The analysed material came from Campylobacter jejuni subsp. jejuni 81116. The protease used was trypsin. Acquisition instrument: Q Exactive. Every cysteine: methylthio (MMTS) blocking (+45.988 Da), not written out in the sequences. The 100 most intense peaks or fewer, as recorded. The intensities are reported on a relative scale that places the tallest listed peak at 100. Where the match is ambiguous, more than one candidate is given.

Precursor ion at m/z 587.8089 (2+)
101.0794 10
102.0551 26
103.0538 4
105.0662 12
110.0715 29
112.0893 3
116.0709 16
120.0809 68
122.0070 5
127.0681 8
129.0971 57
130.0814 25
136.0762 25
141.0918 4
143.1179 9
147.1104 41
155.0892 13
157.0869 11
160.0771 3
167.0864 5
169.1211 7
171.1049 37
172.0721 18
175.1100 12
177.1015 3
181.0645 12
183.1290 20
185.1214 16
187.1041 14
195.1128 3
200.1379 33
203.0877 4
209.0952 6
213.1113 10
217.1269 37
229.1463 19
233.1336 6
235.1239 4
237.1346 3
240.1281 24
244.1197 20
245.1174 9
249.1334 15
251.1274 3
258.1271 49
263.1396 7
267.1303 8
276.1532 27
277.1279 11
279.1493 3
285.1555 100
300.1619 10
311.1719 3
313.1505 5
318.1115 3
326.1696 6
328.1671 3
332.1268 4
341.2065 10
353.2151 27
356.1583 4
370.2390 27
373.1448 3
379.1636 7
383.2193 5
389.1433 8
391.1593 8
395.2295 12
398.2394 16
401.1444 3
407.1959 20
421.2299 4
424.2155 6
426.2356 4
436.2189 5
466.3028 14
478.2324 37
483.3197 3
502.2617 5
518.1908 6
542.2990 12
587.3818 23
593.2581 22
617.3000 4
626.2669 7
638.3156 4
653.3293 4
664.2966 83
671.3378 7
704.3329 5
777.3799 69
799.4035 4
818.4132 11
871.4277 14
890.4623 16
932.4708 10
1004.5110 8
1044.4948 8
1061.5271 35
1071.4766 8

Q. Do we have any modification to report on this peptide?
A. No, there is none to report.

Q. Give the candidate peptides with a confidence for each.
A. IGNLIADAMEK
Confidence: near certain, 99%

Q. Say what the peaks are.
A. [(102.06, "imm. E"), (143.12, "a2"), (147.11, "y1"), (276.15, "y2"), (285.16, "b3"), (318.11, "internal DAM"), (332.13, "internal AME"), (398.24, "b4"), (407.20, "y3"), (478.23, "y4"), (593.26, "y5"), (664.30, "y6"), (777.38, "y7"), (890.46, "y8"), (1004.51, "y9"), (1044.49, "y10-NH3"), (1061.53, "y10")]

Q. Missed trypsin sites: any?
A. Zero missed sites.